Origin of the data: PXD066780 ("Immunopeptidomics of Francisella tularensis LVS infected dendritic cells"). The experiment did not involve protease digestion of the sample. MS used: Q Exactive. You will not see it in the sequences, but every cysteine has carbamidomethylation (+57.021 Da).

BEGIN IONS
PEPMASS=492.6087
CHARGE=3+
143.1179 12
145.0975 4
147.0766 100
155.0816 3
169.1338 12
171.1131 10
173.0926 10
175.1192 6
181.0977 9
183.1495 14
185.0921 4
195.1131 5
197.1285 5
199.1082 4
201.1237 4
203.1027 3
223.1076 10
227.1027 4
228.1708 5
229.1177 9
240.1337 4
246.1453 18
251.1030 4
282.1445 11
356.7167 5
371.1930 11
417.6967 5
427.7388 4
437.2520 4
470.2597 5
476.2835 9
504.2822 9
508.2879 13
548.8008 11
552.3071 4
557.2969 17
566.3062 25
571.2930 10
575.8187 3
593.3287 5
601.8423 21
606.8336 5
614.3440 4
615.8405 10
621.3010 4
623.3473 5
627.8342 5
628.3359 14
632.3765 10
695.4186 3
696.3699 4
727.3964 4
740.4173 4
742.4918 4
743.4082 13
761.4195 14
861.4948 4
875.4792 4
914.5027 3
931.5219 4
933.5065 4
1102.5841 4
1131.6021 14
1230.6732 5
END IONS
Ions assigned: 147.0766 -> y1 +Q, 246.1453 -> y2 +V, 228.1708 -> b2 +KV, 504.2822 -> b4 +EF, 632.3765 -> b5 +K, 761.4195 -> b6 +E, 1131.6021 -> b10, 566.3062 -> b10++, 1230.6732 -> b11 +V, 615.8405 -> b11++, 229.1177 -> y2-NH3, 1102.5841 -> y10-NH3, 743.4082 -> b6-H2O, 557.2969 -> b10-H2O++, 606.8336 -> b11-H2O++, 476.2835 -> a4, 143.1179 -> internal-AV-CO, 145.0975 -> internal-TA-CO, 155.0816 -> internal-TA-H2O, 171.1131 -> internal-AV, 173.0926 -> internal-TA, 181.0977 -> internal-PT-H2O, 185.0921 -> internal-TT-H2O, 199.1082 -> internal-PT, 203.1027 -> internal-TT, 227.1027 -> internal-EP, 371.1930 -> internal-PTTA, 470.2597 -> internal-PTTAV
Best hit: KVEFKEPTTAVVQ
Certainty: 99%
PTMs: none | Calculated mass: 1474.8031 Da | Mass error: +0.8 ppm | Share of listed intensity explained: 60% | Bond coverage: 7 of 12 | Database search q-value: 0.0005 | Protein: Malonyl CoA-acyl carrier protein transacylase (fabD, A0AAI8FSB1)